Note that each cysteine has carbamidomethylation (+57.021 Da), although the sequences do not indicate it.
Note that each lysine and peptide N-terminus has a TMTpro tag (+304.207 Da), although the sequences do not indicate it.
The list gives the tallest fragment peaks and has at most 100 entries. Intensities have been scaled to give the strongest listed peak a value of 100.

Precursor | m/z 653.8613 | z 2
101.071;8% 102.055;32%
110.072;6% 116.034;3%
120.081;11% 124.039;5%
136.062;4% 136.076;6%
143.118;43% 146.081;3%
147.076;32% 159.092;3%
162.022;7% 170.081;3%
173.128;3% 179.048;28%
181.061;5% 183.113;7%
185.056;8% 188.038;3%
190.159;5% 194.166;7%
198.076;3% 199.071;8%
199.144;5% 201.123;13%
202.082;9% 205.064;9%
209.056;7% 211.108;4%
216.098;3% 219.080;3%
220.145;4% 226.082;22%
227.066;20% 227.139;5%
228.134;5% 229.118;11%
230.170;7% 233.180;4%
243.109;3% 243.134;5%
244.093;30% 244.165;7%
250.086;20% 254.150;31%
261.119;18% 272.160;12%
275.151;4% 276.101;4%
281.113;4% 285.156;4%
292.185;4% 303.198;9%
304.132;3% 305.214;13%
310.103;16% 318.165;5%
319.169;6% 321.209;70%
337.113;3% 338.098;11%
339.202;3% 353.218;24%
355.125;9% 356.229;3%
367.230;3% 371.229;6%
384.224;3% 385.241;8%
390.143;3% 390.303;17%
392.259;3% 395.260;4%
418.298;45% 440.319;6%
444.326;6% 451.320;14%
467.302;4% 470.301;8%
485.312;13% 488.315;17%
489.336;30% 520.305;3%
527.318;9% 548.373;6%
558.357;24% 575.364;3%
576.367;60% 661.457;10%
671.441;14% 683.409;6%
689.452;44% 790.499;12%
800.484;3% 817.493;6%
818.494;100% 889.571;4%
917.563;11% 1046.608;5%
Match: IASLEVENQ (confidence 0.99)
Theoretical neutral mass: 1305.7101 Da; Bonds covered: 8 of 8; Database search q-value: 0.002; Species: Homo sapiens; Peptide ends: one end was not made by the enzyme
Assigned peaks:
818.494 → b5+
576.367 → b3+
418.298 → b1+
689.452 → b4+
147.076 → y1+
102.055 → E immonium
254.150 → internal-ASL-H2O
244.093 → y2-NH3+
489.336 → b2+
558.357 → b3-H2O+
261.119 → y2+
390.303 → a1+
671.441 → b4-H2O+
305.214 → intact tag
272.160 → internal-ASL
790.499 → a5+
917.563 → b6+
661.457 → a4+
101.071 → Q immonium
548.373 → a3+
1046.608 → b7+
889.571 → a6+
243.109 → y2-H2O+
800.484 → b5-H2O+

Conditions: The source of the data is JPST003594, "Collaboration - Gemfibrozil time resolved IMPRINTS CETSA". The origin of the sample is Homo sapiens. PC3 cells treated with gemfibrozil or DMSO, heat-challenged at several temperatures, soluble proteins digested, TMT16 labelled and pooled per temperature, fractionated offline, analysed on a Q Exactive. The protease used was trypsin. Instrument and fragmentation method: Q Exactive, HCD.